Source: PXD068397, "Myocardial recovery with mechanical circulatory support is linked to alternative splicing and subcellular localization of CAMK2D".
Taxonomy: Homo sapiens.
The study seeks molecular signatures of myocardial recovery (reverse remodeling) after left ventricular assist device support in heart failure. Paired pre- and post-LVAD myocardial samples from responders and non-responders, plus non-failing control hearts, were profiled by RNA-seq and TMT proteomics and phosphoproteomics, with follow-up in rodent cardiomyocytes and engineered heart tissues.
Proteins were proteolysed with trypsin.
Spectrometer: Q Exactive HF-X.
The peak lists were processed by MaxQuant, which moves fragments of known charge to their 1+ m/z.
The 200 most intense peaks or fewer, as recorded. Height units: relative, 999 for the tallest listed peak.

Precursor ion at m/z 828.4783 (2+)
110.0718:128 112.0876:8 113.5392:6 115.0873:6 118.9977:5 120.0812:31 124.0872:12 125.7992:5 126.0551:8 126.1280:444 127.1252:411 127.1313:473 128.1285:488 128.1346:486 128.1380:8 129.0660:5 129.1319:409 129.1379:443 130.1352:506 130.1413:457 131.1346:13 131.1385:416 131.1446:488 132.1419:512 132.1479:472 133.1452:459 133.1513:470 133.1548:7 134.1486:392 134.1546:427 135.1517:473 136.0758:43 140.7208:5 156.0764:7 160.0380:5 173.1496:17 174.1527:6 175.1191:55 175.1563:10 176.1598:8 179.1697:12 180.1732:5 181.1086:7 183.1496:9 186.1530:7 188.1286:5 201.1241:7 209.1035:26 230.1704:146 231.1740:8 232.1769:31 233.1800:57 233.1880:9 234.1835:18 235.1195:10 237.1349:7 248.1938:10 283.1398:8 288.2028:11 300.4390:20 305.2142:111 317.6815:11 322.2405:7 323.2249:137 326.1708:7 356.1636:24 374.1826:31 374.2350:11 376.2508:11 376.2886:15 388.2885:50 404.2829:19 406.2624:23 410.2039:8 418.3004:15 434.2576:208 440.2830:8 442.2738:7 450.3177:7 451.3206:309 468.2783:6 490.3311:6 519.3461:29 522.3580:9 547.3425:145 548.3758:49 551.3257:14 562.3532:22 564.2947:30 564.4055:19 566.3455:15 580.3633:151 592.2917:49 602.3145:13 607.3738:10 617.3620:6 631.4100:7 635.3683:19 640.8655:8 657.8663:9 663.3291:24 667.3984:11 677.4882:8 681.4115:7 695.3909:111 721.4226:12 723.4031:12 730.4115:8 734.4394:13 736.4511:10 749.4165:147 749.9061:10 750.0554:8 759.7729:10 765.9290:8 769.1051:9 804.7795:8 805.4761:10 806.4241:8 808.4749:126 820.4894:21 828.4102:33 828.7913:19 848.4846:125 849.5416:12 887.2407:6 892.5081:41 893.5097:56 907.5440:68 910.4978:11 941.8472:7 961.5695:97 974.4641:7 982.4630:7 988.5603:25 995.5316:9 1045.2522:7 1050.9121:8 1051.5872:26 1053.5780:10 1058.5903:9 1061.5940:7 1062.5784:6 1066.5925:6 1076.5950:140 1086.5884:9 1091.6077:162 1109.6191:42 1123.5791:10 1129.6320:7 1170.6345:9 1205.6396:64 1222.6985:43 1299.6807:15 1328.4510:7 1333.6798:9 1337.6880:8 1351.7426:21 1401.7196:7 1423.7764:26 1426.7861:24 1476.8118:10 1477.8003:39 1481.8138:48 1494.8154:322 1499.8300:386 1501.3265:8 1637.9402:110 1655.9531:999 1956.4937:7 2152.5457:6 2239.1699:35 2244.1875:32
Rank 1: [+304.2071]-ELW[+15.9949]VIDEK[+304.2071], probability 90%
Theoretical neutral mass: 1654.9427 Da | Precursor error: -0.4 ppm | Matched intensity: 79% | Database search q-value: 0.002 | Protein: Electron transfer flavoprotein-ubiquinone oxidoreductase, mitochondrial (ETFDH, Q16134) | Residues: 277-284 | Observed mass: 1654.942 Da
Interpreted peaks: 126.1280 tag reporter, 127.1252 tag reporter, 127.1313 tag reporter, 128.1285 tag reporter, 128.1346 tag reporter, 128.1380 tag reporter, 129.1319 tag reporter, 129.1379 tag reporter, 130.1352 tag reporter, 130.1413 tag reporter, 131.1346 tag reporter, 131.1385 tag reporter, 131.1446 tag reporter, 132.1419 tag reporter, 132.1479 tag reporter, 133.1452 tag reporter, 133.1513 tag reporter, 133.1548 tag reporter, 134.1486 tag reporter, 134.1546 tag reporter, 135.1517 tag reporter, 305.2142 intact tag, 406.2624 a1, 434.2576 b1, 451.3206 y1, 519.3461 a2, 547.3425 b2, 562.3532 y2-H2O, 580.3633 y2, 695.3909 y3, 721.4226 a3, 749.4165 b3, 808.4749 y4, 820.4894 a4, 848.4846 b4, 907.5440 y5, 961.5695 b5, 1058.5903 b6-H2O, 1076.5950 b6, 1091.6077 y6-H2O, 1109.6191 y6, 1205.6396 b7, 1222.6985 y7, 1655.9531 precursor